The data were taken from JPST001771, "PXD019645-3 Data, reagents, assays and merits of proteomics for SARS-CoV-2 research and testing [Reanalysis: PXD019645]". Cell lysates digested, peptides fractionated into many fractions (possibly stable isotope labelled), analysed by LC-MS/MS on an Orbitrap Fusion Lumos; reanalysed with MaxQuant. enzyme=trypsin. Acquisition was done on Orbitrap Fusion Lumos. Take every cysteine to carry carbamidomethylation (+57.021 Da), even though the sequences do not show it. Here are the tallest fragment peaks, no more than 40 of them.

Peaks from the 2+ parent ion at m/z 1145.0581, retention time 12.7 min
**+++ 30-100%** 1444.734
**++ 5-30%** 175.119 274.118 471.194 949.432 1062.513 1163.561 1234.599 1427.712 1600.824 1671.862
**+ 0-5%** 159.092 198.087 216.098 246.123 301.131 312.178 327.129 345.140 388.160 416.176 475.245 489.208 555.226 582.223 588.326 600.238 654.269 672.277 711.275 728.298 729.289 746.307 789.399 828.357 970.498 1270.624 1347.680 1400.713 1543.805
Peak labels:
y1	175.119
y2	312.178
y3	475.245
y4	588.326
y6	789.399
y7	949.432
y8	1062.513
y9	1163.561
y10	1234.599
y11	1347.680
y12	1444.734
y13	1543.805
y14	1600.824
y15	1671.862
b2	274.118
b3	388.160
b4	489.208
b7	746.307
y12-NH3	1427.712
b4-H2O	471.194
b5-H2O	600.238
b7-H2O	728.298
b7-NH3	729.289
b8-NH3	828.357
a2	246.123
int. NT-H2O	198.087
int. NT	216.098
int. WN	301.131
int. NTE-H2O	327.129
int. NTE	345.140
int. NTEA	416.176
W immonium	159.092
Peptide candidates: {"SWNTEAGVPLATLCSNLYHR": 0.99}
Share of listed intensity explained: 92%
Bond coverage: 17 of 19
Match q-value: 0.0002
Observed mass: 2288.102 Da